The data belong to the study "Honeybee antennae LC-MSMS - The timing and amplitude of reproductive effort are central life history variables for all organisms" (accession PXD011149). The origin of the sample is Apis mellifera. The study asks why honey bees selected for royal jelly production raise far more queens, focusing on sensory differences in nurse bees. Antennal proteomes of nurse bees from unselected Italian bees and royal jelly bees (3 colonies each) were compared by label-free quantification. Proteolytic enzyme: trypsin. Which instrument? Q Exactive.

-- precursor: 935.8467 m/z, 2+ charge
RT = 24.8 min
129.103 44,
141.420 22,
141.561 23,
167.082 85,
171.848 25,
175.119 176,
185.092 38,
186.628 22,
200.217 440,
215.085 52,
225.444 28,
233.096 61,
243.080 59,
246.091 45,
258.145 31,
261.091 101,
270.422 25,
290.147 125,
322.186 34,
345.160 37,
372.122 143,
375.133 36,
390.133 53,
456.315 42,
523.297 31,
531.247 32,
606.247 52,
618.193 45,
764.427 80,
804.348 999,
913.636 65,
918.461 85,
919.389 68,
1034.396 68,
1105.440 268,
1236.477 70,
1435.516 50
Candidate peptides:
  EMEMNMADDPTSNDDR, 0.99
Molecular formula: C70H111N21O33S3
Calculated monoisotopic mass: 1869.6815 Da
Mass error: -1.4 ppm
Matched intensity: 63%
Bonds covered: 9 of 15
Measured neutral mass: 1869.679 Da
Labelled peaks:
ion	m/z
y7	804.348
y10	1105.440
y1	175.119
b3-H2O	372.122
y2	290.147
b2	261.091
y11	1236.477
y9	1034.396
a2	233.096
b2-H2O	243.080
b3	390.133
y5	606.247
int(MN)	246.091
b5-NH3	618.193
int(EMN)	375.133